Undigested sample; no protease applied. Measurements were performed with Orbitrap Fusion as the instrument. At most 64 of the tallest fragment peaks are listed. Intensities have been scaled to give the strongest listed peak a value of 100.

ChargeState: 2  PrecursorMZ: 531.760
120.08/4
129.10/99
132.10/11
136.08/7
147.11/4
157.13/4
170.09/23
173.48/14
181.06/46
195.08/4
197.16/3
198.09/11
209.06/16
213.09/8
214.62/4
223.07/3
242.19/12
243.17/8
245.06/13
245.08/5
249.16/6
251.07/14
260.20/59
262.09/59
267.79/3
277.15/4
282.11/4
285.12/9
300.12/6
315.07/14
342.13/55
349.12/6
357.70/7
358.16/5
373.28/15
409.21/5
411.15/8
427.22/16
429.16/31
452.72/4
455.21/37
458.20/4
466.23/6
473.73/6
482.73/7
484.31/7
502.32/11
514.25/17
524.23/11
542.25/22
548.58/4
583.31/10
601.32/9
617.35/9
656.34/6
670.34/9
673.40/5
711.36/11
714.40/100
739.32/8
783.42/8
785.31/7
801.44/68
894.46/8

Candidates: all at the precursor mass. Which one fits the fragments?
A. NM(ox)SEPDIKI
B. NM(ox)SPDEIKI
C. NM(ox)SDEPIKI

NM(ox)SPDEIKI, option B.

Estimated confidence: confident, 99%
Fragment matches: y1 at 132.10 | b2-CH4SO at 198.09 | y2-H2O at 242.19 | y2-NH3 at 243.17 | b2-NH3 at 245.06 | y2 at 260.20 | b2 at 262.09 | SPD-H2O internal at 282.11 | b3-CH4SO at 285.12 | SPD internal at 300.12 | PDE internal at 342.13 | b3 at 349.12 | y6²⁺ at 357.70 | DEI internal at 358.16 | y3 at 373.28 | SPDE internal at 429.16 | PDEI internal at 455.21 | y8-NH3²⁺ at 466.23 | y4-H2O at 484.31 | y4 at 502.32 | PDEIK internal at 583.31 | y5 at 617.35 | y6 at 714.40 | b7-CH4SO at 739.32 | y7-H2O at 783.42 | b7-H2O at 785.31 | y7 at 801.44